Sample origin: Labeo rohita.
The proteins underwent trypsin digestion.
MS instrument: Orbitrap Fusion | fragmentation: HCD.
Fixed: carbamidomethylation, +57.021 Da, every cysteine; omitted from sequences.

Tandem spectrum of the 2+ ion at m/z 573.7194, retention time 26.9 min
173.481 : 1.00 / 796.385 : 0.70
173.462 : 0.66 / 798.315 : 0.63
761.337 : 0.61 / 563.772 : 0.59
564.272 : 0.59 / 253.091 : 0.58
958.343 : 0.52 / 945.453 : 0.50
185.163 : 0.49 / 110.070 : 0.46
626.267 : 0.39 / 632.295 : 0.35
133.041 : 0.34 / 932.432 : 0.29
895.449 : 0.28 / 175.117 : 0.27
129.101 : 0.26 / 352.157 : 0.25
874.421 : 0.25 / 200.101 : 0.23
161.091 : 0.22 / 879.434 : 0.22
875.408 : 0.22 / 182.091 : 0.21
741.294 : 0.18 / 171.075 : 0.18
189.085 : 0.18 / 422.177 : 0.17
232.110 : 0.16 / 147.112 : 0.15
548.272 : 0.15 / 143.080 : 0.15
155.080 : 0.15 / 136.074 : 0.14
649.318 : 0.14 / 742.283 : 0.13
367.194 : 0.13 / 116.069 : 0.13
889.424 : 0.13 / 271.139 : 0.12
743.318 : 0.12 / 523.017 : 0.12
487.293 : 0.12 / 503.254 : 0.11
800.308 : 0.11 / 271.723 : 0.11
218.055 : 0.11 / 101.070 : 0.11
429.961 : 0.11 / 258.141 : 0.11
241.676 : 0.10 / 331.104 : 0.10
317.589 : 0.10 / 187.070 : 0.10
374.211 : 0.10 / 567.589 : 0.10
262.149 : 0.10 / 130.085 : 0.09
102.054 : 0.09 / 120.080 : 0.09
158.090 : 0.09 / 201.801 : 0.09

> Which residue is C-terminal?
That is arginine (R).

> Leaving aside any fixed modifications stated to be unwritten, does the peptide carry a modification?
No modifications to list.

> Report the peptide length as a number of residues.
The peptide is 10 residues long.

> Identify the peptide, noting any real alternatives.
STCGDGFCSR - very strong, 99%

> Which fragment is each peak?
- 120.080: Imm-F
- 133.041: Imm-C(cam)
- 158.090: y1-NH3
- 161.091: a2
- 171.075: b2-H2O
- 175.117: y1
- 189.085: b2
- 262.149: y2
- 331.104: b3-H2O
- 422.177: y3
- 626.267: y5
- 741.294: y6
- 798.315: y7
- 958.343: y8

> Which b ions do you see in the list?
b2.

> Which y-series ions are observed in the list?
y1, y2, y3, y5, y6, y7 and y8.

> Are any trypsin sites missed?
It has none.

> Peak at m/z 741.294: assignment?
Peak at m/z 741.294, assigned y6: the last 6 residues (DGFCSR), charge 1+.